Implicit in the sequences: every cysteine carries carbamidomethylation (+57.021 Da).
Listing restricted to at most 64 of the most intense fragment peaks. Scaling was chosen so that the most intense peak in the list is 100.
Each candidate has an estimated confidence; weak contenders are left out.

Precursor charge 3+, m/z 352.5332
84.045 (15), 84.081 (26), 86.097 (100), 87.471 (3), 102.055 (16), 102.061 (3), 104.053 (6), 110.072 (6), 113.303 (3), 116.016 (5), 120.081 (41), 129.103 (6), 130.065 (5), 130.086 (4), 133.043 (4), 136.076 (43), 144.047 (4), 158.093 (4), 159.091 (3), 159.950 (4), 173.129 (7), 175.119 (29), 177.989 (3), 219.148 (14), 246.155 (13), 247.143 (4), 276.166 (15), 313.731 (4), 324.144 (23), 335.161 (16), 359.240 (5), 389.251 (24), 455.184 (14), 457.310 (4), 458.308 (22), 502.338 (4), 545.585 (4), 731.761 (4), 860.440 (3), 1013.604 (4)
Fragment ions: L/I immonium (86.097), M immonium (104.053), H immonium (110.072), y1-NH3 (158.093), W immonium (159.091), y1 (175.119), y2 (276.166), b2 (324.144), y3 (389.251), b3 (455.184), y4 (502.338)
Call: WHMVLLTR
Est. probability: 0.99
Modifications: none | Molecular formula: C49H78N14O10S | Calculated mass: 1054.5746 Da | Mass error: +3.0 ppm | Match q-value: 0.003 | From protein: Neurexin-2 (NRXN2, Q9P2S2) | Residues: 112-119 | Taxon: Homo sapiens | Observed mass: 1054.578 Da

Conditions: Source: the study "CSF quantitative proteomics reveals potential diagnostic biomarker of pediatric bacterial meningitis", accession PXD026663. The material is from Homo sapiens. Conditions of this sample: material: cerebrospinal fluid. Protease: trypsin. The mass spectrometer used for acquisition was Q Exactive. Multiply charged fragments may be listed at their singly charged m/z, since the data were charge-deconvoluted.